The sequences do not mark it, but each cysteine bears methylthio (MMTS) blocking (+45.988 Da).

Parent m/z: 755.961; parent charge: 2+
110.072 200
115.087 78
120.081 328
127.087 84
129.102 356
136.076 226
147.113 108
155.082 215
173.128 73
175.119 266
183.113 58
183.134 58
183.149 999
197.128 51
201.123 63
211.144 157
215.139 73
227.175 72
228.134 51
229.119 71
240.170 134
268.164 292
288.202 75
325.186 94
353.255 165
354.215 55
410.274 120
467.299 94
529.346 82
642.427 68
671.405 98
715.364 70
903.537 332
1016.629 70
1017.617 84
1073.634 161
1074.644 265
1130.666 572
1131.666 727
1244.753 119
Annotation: [(120.081, "F immonium"), (175.119, "y1"), (228.134, "int IGG"), (240.170, "a3"), (268.164, "b3"), (288.202, "y2"), (325.186, "int GPIG"), (529.346, "y5"), (642.427, "y6"), (903.537, "y8"), (1016.629, "y9"), (1073.634, "y10"), (1130.666, "y11"), (1131.666, "y11 isotope")]
Proposed sequence: LGPIGGIFNLAAVLR (prob. 99%)
Mods: none | Theoretical neutral mass: 1509.9031 Da | Backbone bonds with an ion: 9 of 14 | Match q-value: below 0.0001 | Taxon: Diaphorina citri | Measured neutral mass: 1509.907 Da | Stretches of unproven order: L1-P3, F8-N9, A11-V13

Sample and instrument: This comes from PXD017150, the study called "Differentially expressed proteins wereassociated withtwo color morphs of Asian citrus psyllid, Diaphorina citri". Biological source: Diaphorina citri. Proteins were subjected to digestion with trypsin. Instrument = Q Exactive.